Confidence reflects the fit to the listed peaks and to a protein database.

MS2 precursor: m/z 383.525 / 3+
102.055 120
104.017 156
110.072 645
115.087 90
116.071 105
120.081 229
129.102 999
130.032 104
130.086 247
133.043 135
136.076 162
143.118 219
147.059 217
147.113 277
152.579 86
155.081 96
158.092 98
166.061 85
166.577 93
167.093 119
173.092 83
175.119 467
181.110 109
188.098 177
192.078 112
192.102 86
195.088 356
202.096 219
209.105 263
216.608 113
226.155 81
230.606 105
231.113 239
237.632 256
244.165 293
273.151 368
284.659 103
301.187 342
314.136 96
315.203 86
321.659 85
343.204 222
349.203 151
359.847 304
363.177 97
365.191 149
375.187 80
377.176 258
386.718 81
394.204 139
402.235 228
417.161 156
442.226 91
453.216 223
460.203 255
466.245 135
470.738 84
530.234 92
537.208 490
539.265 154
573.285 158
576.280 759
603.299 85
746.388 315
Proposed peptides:
1) AHGHGIC(pam)TGPK (confidence 45%)
2) AHGHGLC(pam)TGPK (confidence 45%)
Mass alone cannot separate the I and L versions.
Observed mass: 1147.553 Da
Peak identities for the first candidate: {"129.102": "y1-H2O", "576.280": "y5", "110.072": "Imm-H", "301.187": "y3", "746.388": "y7", "359.847": "y10(3+)", "244.165": "y2", "147.113": "y1", "209.105": "b2", "460.203": "b5", "130.086": "y1-NH3", "402.235": "y4", "202.096": "b4(2+)", "573.285": "b6", "539.265": "y10(2+)", "365.191": "int. GHGI", "181.110": "a2", "230.606": "b5(2+)", "442.226": "y8(2+)", "470.738": "y9(2+)", "226.155": "y2-H2O"}

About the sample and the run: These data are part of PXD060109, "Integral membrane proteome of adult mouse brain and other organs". Species: Mus musculus. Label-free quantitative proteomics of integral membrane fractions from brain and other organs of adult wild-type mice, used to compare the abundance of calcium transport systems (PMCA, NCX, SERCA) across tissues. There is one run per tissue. Sample details: genotype: wild type; material: skeletal muscle; extract: integral membrane fraction (carbonate-extracted); time: adult. Peptides were generated by digestion with trypsin.